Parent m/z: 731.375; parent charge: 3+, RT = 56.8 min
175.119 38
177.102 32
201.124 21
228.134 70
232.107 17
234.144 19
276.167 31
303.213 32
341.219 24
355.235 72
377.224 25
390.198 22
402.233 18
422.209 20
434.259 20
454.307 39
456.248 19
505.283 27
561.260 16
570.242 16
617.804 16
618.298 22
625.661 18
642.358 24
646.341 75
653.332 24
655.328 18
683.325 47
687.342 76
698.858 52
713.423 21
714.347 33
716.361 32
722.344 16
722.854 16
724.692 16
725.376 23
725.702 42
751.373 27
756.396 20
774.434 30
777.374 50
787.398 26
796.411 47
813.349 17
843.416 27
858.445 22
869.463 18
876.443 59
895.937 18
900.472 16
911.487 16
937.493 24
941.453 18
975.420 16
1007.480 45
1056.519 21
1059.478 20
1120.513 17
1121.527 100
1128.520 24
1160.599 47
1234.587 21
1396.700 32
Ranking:
1. [Carbamidomethyl]-FNHNLLPSETAHKPDLSSK [low, 55%]
Neutral mass: 2191.103 Da
Peak assignments:
ion	m/z
y(2)	234.144
y(4)	434.259
y(6)	646.341
y(7)	774.434
y(8)	911.487
y(8)^2	456.248
y(13)	1396.700
y(13)^2	698.858
y(17)^2	937.493
b(4)	570.242
b(5)	683.325
b(6)	796.411
b(6)-NH3^2	390.198
b(7)-NH3	876.443
a(1)	177.102
a(5)	655.328
precursor-H2O^3	725.376
precursor-NH3^3	725.702
internal NLL	341.219

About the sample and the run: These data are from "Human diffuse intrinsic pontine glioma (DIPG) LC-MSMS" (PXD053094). The sample derives from Homo sapiens. enzyme=trypsin. Instrument: Q Exactive HF; fragmentation: HCD.